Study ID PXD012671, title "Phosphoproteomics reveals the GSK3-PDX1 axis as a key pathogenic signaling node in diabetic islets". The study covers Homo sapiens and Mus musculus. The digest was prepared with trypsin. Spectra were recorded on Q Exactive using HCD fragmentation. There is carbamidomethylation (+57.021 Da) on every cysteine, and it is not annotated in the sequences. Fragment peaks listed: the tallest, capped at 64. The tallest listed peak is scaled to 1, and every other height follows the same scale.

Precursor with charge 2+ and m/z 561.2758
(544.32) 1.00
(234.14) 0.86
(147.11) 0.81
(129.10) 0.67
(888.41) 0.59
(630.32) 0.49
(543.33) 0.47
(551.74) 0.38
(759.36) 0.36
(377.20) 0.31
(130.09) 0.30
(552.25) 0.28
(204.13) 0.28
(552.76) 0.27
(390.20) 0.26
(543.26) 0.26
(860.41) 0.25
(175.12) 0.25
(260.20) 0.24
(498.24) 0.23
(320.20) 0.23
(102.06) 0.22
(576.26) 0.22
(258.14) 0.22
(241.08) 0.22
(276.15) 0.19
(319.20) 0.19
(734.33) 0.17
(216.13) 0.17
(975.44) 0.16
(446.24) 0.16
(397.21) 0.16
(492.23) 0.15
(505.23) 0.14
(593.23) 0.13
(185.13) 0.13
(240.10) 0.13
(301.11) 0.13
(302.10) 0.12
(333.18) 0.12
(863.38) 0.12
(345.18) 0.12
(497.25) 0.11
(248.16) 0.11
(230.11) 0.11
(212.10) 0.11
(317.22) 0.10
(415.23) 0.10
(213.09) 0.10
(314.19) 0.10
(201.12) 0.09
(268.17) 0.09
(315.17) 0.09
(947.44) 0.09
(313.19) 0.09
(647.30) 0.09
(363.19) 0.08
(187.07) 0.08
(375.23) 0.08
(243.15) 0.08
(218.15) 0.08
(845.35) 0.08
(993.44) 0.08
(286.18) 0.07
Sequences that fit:
* EGSLSREQ(+0.98)SK	0.90
* EGSLRSEQ(+0.98)SK	0.10
Mods: deamidation on Q8; Theoretical neutral mass: 1120.5360 Da; Mass error: +0.9 ppm; Share of listed intensity explained: 42%; Protein's organism: Mus musculus; Observed mass: 1120.537 Da
Fragment ions for the leading candidate: 102.06 -> a(1), 129.10 -> y(1)-H2O, 130.09 -> y(1)-NH3, 147.11 -> y(1), 187.07 -> b(2), 216.13 -> y(2)-H2O, 234.14 -> y(2), 258.14 -> internal GSL, 345.18 -> y(3)-H2O, 363.19 -> y(3), 492.23 -> y(4), 552.76 -> prec-NH3 2+, 630.32 -> b(6), 759.36 -> b(7), 860.41 -> a(8), 888.41 -> b(8), 947.44 -> a(9), 975.44 -> b(9)